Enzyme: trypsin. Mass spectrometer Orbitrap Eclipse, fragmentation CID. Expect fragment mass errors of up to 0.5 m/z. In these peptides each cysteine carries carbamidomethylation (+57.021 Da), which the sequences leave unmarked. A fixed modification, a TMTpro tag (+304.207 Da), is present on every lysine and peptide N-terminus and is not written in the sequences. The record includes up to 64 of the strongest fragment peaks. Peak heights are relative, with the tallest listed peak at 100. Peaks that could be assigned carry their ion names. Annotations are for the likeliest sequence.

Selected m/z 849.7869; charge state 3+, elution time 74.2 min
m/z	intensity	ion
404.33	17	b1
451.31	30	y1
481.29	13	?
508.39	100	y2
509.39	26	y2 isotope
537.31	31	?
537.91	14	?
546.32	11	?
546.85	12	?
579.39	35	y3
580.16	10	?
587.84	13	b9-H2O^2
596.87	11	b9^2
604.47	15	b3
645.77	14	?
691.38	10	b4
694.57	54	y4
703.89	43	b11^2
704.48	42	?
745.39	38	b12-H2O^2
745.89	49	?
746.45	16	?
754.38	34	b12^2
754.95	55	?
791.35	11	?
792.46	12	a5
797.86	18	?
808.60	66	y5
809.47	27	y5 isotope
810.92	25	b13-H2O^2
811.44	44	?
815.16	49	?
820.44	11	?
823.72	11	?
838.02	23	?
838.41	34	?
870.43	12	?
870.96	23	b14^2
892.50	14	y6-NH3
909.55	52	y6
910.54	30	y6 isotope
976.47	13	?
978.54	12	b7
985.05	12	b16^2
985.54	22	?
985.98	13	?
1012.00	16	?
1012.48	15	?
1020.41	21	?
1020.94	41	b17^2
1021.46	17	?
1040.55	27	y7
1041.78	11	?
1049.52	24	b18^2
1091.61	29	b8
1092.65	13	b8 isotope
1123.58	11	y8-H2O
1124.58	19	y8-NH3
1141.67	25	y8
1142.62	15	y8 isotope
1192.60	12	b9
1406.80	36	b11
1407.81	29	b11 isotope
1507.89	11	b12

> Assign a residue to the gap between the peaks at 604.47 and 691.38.
The spacing of 86.91 matches serine (S), whose residue mass is 87.03.

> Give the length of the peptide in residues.
It has 19 residues.

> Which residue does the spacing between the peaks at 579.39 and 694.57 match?
Gap of 115.18 observed, consistent with residue mass 115.03 for aspartate (D).

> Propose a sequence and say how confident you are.
* VTVSEGTLTDVTMTNDAGK [0.99]

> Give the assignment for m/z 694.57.
What appears at m/z 694.57 is y4, namely the last 4 residues (DAGK), charge 1+.